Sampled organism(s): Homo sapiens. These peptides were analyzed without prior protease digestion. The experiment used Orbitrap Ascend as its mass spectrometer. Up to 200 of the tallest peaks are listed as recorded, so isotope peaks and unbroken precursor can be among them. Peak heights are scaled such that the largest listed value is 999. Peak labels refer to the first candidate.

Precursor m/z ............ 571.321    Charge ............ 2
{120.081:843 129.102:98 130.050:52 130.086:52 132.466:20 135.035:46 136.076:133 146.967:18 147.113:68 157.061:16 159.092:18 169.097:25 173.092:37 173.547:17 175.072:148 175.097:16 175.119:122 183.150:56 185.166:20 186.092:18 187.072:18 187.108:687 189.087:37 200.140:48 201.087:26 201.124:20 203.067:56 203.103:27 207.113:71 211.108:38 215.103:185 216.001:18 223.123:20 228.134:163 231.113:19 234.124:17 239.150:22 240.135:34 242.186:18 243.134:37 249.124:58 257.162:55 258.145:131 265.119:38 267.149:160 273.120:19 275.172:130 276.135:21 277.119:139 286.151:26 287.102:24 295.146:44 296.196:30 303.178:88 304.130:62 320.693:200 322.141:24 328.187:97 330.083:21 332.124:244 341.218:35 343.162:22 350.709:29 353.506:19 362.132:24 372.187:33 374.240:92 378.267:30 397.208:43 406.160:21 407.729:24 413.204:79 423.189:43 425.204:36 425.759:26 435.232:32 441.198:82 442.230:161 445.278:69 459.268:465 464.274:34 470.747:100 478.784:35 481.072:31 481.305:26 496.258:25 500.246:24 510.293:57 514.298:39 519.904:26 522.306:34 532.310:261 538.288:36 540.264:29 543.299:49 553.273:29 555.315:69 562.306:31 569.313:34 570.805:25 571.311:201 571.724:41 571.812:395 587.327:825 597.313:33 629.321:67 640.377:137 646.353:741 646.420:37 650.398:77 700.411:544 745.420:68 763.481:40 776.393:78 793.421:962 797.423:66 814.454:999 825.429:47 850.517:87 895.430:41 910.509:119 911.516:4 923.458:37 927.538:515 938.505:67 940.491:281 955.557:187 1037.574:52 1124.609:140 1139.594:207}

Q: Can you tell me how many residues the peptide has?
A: 10 amino acid residues.

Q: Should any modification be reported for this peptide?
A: No modification to report.

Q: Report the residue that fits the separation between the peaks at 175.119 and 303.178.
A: The two peaks differ by 128.059; this matches glutamine (Q), residue mass 128.059.

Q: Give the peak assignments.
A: 175.12 y_1, 303.18 y_2, 459.27 y_4, 587.33 y_5, 700.41 y_6, 350.71 y_6^2, 814.45 y_7, 407.73 y_7^2, 927.54 y_8, 464.27 y_8^2, 215.10 b_2, 328.19 b_3, 442.23 b_4, 555.32 b_5, 286.15 y_2-NH3, 797.42 y_7-NH3, 910.51 y_8-NH3, 425.20 b_4-NH3, 538.29 b_5-NH3, 187.11 a_2, 341.22 int LNI, 911.52 y_8-NH3 13C

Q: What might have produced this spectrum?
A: DVLNIQGVQR
Confidence in the match: 0.99
Apparently also in the isolation window: DSFFNSAVQK, charge 2, m/z 571.78; its peaks: 147.11 y_1, 203.07 b_2, 275.17 y_2, 374.24 y_3, 445.28 y_4, 532.31 y_5, 646.35 y_6, 793.42 y_7, 940.49 y_8